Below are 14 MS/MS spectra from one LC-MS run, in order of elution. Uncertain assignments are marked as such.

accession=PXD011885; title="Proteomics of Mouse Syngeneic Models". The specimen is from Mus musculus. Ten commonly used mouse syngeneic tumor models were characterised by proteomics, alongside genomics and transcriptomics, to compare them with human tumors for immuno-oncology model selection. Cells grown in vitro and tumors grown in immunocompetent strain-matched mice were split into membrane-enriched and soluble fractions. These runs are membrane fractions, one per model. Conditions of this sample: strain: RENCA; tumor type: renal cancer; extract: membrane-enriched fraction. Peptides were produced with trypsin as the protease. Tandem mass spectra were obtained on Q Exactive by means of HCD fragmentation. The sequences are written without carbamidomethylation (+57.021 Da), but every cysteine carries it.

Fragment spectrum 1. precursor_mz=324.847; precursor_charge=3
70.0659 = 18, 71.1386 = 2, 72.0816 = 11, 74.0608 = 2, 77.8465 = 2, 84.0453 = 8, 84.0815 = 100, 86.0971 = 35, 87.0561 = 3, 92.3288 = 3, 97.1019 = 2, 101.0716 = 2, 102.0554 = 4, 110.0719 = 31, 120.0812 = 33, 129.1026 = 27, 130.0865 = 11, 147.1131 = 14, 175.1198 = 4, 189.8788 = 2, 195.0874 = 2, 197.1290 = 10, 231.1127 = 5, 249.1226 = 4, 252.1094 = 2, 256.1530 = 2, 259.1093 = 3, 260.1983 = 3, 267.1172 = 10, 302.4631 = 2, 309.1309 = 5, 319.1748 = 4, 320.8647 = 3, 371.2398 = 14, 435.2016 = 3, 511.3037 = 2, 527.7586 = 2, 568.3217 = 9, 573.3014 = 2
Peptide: KEFGGGHIK - 0.95
Elemental formula: C44H69N13O12
Calculated mass: 971.5189 Da
Intensity explained: 73%
Bonds covered: 4 of 8
Peaks accounted for: [(74.0608, "y1++"), (84.0453, "imm. E-H2O"), (84.0815, "imm. K-NH3"), (86.0971, "imm. L/I"), (102.0554, "imm. E"), (110.0719, "imm. H"), (120.0812, "imm. F"), (129.1026, "y1-H2O+"), (130.0865, "y1-NH3+"), (147.1131, "y1+"), (252.1094, "int(GGH)"), (256.1530, "y5++"), (260.1983, "y2+"), (309.1309, "int(GGGH)"), (319.1748, "precursor-NH3+++"), (511.3037, "y5+"), (568.3217, "y6+")]

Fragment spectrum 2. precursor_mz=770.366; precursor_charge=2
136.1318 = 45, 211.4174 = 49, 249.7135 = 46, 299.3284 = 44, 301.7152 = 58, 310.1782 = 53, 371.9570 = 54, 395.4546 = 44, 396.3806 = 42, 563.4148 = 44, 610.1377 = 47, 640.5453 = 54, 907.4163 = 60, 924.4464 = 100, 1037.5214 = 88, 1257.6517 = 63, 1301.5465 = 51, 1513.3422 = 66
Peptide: LDNCLQEASAQYK - 0.90
Elemental formula: C64H102N18O24S
Calculated mass: 1538.7035 Da
Intensity explained: 30%
Bonds covered: 3 of 12
Peaks accounted for: [(310.1782, "y2+"), (907.4163, "y8-NH3+"), (924.4464, "y8+"), (1037.5214, "y9+")]

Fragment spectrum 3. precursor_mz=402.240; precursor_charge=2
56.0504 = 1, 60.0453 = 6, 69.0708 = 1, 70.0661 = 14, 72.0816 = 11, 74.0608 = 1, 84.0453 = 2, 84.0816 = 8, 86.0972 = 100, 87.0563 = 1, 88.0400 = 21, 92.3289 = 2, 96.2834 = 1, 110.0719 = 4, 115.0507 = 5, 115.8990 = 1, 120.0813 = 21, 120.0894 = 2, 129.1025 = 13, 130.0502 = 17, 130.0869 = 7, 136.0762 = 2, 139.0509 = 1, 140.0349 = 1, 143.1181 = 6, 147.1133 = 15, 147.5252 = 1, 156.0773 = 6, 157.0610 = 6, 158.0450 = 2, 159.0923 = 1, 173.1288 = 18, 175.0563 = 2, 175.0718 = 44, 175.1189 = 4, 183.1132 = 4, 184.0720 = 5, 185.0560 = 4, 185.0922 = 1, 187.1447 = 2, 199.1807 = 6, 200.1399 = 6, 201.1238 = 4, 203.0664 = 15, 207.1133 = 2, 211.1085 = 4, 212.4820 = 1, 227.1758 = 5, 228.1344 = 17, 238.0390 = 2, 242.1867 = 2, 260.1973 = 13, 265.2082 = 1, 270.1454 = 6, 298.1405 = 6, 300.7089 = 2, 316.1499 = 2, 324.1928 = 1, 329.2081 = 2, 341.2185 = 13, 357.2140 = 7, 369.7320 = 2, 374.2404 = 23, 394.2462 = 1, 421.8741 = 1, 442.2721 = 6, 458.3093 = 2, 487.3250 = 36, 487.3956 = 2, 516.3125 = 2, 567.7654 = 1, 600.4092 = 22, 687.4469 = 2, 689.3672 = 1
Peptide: none found

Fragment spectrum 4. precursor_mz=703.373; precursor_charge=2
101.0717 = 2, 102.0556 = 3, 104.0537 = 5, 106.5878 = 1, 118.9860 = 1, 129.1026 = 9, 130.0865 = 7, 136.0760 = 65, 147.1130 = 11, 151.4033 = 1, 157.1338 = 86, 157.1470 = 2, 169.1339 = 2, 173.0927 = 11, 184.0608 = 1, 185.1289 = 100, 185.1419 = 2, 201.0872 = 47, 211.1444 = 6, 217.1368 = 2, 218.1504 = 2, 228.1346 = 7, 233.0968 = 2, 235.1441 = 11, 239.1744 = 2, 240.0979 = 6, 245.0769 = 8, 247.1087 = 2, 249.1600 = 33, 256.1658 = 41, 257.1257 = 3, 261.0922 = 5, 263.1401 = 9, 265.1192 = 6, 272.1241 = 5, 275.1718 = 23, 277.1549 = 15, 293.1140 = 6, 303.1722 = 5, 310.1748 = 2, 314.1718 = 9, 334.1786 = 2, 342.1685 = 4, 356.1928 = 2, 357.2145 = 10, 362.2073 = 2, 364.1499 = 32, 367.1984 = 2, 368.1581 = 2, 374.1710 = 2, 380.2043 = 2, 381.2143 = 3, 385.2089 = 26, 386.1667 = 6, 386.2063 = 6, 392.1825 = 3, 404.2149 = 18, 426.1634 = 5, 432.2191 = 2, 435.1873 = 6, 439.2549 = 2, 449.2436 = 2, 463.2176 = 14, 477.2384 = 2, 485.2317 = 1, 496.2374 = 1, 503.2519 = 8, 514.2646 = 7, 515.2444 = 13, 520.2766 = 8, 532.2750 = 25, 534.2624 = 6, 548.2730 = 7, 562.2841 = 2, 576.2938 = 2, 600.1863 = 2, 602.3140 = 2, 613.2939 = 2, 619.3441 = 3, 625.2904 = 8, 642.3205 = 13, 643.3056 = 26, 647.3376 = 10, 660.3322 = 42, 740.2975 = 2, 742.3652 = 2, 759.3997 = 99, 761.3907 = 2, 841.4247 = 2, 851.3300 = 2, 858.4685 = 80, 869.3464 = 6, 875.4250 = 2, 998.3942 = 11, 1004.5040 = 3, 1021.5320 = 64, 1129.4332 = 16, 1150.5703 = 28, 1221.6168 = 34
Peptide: ALAEYVVQQEGAK - 0.99
Elemental formula: C62H100N16O21
Calculated mass: 1404.7249 Da
Intensity explained: 83%
Bonds covered: 11 of 12
Peaks accounted for: [(101.0717, "imm. Q"), (102.0556, "imm. E"), (129.1026, "y1-H2O+"), (130.0865, "y1-NH3+"), (136.0760, "imm. Y"), (147.1130, "y1+"), (157.1338, "a2+"), (173.0927, "int(AE-CO)"), (185.1289, "b2+"), (201.0872, "int(AE)"), (218.1504, "y2+"), (228.1346, "int(VQ)"), (235.1441, "int(YV-CO)"), (256.1658, "b3+"), (257.1257, "int(QQ)"), (263.1401, "int(YV)"), (265.1192, "int(EY-CO)"), (275.1718, "y3+"), (293.1140, "int(EY)"), (314.1718, "int(LAE)"), (356.1928, "int(VQQ)"), (357.2145, "a4+"), (362.2073, "int(YVV)"), (364.1499, "int(AEY)"), (367.1984, "b4-H2O+"), (368.1581, "int(QQE-H2O)"), (374.1710, "int(EYV-H2O)"), (380.2043, "y7++"), (385.2089, "b4+"), (386.1667, "int(QQE)"), (386.2063, "y4-H2O+"), (392.1825, "int(EYV)"), (404.2149, "y4+"), (463.2176, "int(AEYV)"), (477.2384, "int(LAEY)"), (514.2646, "y5-H2O+"), (515.2444, "y5-NH3+"), (520.2766, "a5+"), (532.2750, "y5+"), (548.2730, "b5+"), (619.3441, "a6+"), (642.3205, "y6-H2O+"), (643.3056, "y6-NH3+"), (647.3376, "b6+"), (660.3322, "y6+"), (759.3997, "y7+"), (858.4685, "y8+"), (1004.5040, "y9-NH3+"), (1021.5320, "y9+"), (1150.5703, "y10+"), (1221.6168, "y11+")]

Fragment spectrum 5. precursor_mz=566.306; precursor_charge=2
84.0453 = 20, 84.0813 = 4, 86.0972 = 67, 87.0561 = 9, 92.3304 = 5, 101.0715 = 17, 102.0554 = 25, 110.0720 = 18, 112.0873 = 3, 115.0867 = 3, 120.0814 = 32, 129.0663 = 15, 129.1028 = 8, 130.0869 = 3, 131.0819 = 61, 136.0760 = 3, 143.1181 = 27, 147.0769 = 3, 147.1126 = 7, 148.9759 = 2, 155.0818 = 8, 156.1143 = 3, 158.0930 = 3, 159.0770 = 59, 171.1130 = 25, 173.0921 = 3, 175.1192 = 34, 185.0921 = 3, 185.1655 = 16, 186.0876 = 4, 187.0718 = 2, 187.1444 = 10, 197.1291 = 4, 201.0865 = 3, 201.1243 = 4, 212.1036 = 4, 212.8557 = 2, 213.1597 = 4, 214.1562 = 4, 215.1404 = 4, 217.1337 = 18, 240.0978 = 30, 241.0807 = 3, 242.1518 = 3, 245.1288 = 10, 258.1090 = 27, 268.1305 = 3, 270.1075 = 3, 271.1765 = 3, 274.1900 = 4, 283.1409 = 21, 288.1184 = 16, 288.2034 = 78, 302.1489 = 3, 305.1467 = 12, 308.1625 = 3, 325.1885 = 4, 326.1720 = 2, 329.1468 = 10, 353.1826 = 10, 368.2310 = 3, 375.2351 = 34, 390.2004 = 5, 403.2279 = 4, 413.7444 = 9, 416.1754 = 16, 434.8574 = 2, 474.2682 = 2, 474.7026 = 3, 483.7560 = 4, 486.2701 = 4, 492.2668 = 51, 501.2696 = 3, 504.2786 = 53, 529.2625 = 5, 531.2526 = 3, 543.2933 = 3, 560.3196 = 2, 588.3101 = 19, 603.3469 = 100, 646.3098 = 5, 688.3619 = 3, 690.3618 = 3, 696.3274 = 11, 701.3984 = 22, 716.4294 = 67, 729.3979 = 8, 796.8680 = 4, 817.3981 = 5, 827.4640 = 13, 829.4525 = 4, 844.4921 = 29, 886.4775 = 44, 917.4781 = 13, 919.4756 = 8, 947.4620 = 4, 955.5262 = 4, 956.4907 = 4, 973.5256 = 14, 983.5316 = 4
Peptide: SAEQIVESIR - 0.99
Elemental formula: C47H82N14O18
Calculated mass: 1130.5932 Da
Intensity explained: 61%
Bonds covered: 8 of 9
Peaks accounted for: [(84.0453, "imm. E-H2O"), (86.0972, "imm. L/I"), (101.0715, "imm. Q"), (102.0554, "imm. E"), (112.0873, "imm. R-NH3"), (131.0819, "a2+"), (158.0930, "y1-NH3+"), (159.0770, "b2+"), (173.0921, "int(AE-CO)"), (175.1192, "y1+"), (185.1655, "int(IV-CO)"), (201.0865, "int(AE)"), (201.1243, "int(SI)"), (213.1597, "int(IV)"), (214.1562, "int(QI-CO)"), (240.0978, "int(EQ-H2O)"), (242.1518, "int(QI)"), (258.1090, "int(EQ)"), (270.1075, "b3-H2O+"), (271.1765, "y2-NH3+"), (288.1184, "b3+"), (288.2034, "y2+"), (329.1468, "int(AEQ)"), (375.2351, "y3+"), (413.7444, "y7-H2O++"), (416.1754, "b4+"), (486.2701, "y4-H2O+"), (501.2696, "a5+"), (504.2786, "y4+"), (529.2625, "b5+"), (603.3469, "y5+"), (716.4294, "y6+"), (827.4640, "y7-NH3+"), (844.4921, "y7+"), (955.5262, "y8-H2O+"), (973.5256, "y8+")]
Likely interfering peptide: FPGQLNADLR (2+), giving b2+ 245.1288, b3+ 302.1489, y3+ 403.2279, y4+ 474.2682, b5+ 543.2933, y5+ 588.3101, y6+ 701.3984, y7+ 829.4525, y8+ 886.4775, b9+ 956.4907, y9+ 983.5316

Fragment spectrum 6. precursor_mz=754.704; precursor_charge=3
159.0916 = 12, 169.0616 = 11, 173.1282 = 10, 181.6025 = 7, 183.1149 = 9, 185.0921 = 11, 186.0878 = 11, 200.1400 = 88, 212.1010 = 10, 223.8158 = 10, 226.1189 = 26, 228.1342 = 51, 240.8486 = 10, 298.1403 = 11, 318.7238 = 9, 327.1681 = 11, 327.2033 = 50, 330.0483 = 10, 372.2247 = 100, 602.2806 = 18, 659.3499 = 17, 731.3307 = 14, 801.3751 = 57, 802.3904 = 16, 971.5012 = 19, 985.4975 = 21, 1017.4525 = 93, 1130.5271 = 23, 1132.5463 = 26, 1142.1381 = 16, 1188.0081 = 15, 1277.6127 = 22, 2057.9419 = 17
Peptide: NLVGSGSEIQFLSEAQDDPQK - 0.90
Elemental formula: C96H152N26O37
Calculated mass: 2261.0812 Da
Intensity explained: 66%
Bonds covered: 8 of 20
Peaks accounted for: [(200.1400, "a2+"), (226.1189, "int(PQ)"), (228.1342, "b2+"), (327.2033, "b3+"), (372.2247, "y3+"), (602.2806, "y5+"), (801.3751, "y7+"), (985.4975, "b10+"), (1017.4525, "y9+"), (1130.5271, "y10+"), (1277.6127, "y11+")]

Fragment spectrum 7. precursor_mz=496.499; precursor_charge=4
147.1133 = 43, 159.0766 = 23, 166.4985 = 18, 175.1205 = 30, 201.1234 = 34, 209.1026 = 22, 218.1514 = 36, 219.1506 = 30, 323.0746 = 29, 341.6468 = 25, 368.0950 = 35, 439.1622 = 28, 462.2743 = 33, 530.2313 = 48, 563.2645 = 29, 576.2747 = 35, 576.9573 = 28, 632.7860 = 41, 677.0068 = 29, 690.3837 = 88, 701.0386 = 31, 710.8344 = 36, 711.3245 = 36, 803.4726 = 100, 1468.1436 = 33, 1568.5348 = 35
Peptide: TGVHDADFEAHIIDMLAK - 0.90
Elemental formula: C87H135N23O28S
Calculated mass: 1981.9568 Da
Intensity explained: 43%
Bonds covered: 6 of 17
Peaks accounted for: [(147.1133, "y1+"), (159.0766, "b2+"), (201.1234, "y2-NH3+"), (209.1026, "int(AH)"), (218.1514, "y2+"), (462.2743, "y4+"), (563.2645, "b6-H2O+"), (690.3837, "y6+"), (803.4726, "y7+")]

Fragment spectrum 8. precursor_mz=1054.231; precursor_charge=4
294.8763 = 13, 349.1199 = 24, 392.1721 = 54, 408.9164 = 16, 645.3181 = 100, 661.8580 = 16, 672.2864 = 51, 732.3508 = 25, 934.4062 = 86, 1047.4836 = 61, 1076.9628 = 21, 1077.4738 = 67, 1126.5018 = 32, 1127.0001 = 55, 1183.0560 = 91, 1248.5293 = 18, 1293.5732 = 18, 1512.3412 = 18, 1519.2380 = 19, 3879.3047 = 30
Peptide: ECCIEGHVYVPHVICNGQVLPDSSGIDMIDSSPGVCGR - 0.60
Peaks accounted for: [(392.1721, "y3+"), (645.3181, "y6+"), (732.3508, "y7+"), (934.4062, "y9+"), (1047.4836, "y10+"), (1076.9628, "b18++"), (1126.5018, "b19++"), (1127.0001, "b19++ isotope"), (1183.0560, "b20++"), (1293.5732, "y12+")]

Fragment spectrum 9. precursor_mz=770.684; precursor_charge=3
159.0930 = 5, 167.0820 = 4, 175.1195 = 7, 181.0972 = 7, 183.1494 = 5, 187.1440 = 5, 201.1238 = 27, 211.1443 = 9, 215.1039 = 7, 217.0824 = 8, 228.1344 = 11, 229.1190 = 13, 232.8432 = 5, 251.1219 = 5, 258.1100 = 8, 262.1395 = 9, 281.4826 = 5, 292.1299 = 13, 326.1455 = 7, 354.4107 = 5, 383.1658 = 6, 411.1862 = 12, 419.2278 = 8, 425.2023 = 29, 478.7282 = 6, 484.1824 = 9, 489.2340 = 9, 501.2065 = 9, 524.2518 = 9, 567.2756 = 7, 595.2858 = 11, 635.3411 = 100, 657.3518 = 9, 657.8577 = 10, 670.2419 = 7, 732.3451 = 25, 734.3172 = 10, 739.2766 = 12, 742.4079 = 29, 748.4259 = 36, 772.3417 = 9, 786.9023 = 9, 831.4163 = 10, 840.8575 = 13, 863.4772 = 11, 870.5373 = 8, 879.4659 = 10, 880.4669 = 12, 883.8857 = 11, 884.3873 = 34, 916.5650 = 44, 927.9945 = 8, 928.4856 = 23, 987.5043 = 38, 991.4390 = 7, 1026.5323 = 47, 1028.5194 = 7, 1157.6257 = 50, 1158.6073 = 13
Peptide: YQTDCAPNNGYFMIPLYDK - 0.90
Elemental formula: C104H148N24O32S2
Calculated mass: 2309.0133 Da
Intensity explained: 32%
Bonds covered: 8 of 18
Peaks accounted for: [(262.1395, "y2+"), (292.1299, "b2+"), (326.1455, "int(PNN)"), (383.1658, "int(PNNG)"), (425.2023, "y3+"), (489.2340, "int(PLYD)"), (635.3411, "y5+"), (739.2766, "b6+"), (748.4259, "y6+"), (879.4659, "y7+"), (1026.5323, "y8+")]
Likely interfering peptide: EVVQELEGLGVGIGVVHAGYER (3+), giving y1+ 175.1195, b2+ 229.1190, y5+ 595.2858, y6+ 732.3451, y7+ 831.4163, y9+ 987.5043

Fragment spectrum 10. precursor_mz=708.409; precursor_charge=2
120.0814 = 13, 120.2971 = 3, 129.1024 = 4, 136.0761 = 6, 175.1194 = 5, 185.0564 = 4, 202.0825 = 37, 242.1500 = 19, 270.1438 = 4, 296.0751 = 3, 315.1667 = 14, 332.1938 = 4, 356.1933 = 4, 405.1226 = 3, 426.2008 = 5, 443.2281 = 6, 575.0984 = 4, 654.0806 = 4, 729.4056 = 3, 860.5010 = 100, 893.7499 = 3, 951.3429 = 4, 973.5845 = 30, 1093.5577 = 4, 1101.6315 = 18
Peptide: SNLQLPLQFLSR - 0.90
Elemental formula: C64H106N18O18
Calculated mass: 1414.7932 Da
Intensity explained: 78%
Bonds covered: 5 of 11
Peaks accounted for: [(120.0814, "imm. F"), (175.1194, "y1+"), (185.0564, "b2-NH3+"), (202.0825, "b2+"), (242.1500, "int(LQ)"), (315.1667, "b3+"), (356.1933, "int(NLQ)"), (426.2008, "b4-NH3+"), (443.2281, "b4+"), (860.5010, "y7+"), (973.5845, "y8+")]

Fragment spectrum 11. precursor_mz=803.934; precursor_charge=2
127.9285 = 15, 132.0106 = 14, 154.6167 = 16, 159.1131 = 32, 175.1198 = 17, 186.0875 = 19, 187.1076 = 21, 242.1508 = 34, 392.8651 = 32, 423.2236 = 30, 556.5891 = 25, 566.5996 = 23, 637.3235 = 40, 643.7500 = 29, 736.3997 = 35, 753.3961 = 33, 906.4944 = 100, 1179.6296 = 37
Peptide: SVLQCLGIVDVFEK - 0.90
Elemental formula: C72H119N17O22S
Calculated mass: 1605.8436 Da
Intensity explained: 60%
Bonds covered: 6 of 13
Peaks accounted for: [(159.1131, "a2+"), (187.1076, "b2+"), (242.1508, "int(LQ)"), (423.2236, "y3+"), (637.3235, "y5+"), (736.3997, "y6+"), (906.4944, "y8+"), (1179.6296, "y10+")]

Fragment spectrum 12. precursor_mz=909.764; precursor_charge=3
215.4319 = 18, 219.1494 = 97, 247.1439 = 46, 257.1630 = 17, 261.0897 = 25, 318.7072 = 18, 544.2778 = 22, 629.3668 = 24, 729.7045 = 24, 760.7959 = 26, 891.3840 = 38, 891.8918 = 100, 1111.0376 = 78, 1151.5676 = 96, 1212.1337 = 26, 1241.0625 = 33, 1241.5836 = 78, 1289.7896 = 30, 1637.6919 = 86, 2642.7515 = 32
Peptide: FVMEGGLLDKPDNCPDMLFELMR - 0.60
Peaks accounted for: [(219.1494, "a2+"), (247.1439, "b2+"), (261.0897, "int(ME)"), (1111.0376, "y19++"), (1151.5676, "y9+"), (1241.0625, "y21++"), (1637.6919, "y13+")]

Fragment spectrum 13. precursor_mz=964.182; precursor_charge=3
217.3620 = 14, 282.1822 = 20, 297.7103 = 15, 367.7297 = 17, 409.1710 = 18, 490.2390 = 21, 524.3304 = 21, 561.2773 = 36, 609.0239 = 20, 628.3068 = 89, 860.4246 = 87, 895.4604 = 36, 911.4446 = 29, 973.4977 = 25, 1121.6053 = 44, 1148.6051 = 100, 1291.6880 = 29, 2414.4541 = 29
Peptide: DRGEAVPLGPGVPALVANGFLALDASNNR - 0.90
Elemental formula: C126H204N38O40
Calculated mass: 2889.5097 Da
Intensity explained: 64%
Bonds covered: 7 of 28
Peaks accounted for: [(282.1822, "int(PAL)"), (490.2390, "y4+"), (561.2773, "y5+"), (628.3068, "b6+"), (860.4246, "y8+"), (895.4604, "b9+"), (973.4977, "y9+"), (1148.6051, "b12+")]

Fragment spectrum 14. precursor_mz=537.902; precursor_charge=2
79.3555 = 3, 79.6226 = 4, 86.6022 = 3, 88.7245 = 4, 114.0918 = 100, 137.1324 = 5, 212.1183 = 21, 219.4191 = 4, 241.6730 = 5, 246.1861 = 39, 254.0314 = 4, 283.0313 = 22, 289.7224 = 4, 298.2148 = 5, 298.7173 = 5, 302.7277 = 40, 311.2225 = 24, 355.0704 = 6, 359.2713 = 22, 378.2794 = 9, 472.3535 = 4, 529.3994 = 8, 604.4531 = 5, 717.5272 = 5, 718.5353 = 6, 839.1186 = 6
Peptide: no peptide assigned